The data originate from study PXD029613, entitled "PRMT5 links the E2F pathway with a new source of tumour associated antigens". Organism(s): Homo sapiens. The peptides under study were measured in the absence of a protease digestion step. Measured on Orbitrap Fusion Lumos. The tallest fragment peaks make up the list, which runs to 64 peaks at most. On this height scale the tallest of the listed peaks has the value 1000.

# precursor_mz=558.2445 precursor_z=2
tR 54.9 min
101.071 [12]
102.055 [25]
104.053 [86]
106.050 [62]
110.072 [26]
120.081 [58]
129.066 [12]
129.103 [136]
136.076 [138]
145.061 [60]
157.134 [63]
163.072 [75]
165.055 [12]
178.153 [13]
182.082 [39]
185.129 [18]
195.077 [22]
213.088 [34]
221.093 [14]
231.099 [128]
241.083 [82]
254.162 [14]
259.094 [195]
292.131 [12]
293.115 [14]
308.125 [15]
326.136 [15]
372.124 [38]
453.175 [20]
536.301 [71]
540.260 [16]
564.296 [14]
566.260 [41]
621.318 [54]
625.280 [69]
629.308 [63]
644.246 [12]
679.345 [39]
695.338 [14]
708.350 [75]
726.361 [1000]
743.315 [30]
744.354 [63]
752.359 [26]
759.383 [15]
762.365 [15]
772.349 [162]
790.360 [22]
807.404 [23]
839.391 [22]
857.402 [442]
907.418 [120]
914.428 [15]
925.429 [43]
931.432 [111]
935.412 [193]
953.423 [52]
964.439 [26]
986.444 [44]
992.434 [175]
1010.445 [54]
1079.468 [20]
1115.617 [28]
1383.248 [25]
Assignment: EEMPRFYGS (confident, 99%)
PTMs: none; Chemical formula: C49H70N12O16S; Theoretical neutral mass: 1114.4753 Da; Mass error: -0.8 ppm; Intensity explained: 76%; Bond coverage: 7 of 8; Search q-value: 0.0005; Source protein: Bridging integrator 3 (BIN3, Q9NQY0)
Ions assigned:
102.055	a1
104.053	Imm-M
106.050	y1
120.081	Imm-F
136.076	Imm-Y
145.061	y2-H2O
163.072	y2
221.093	int YG
231.099	a2
241.083	b2-H2O
254.162	int PR
259.094	b2
308.125	y3-H2O
326.136	y3
372.124	b3-H2O
564.296	int PRFY
621.318	int PRFYG
625.280	b5-H2O
629.308	y5
708.350	y6-H2O
726.361	y6
762.365	a6
772.349	b6-H2O
790.360	b6
839.391	y7-H2O
857.402	y7
925.429	a7
935.412	b7-H2O
953.423	b7
986.444	y8
992.434	b8-H2O
1010.445	b8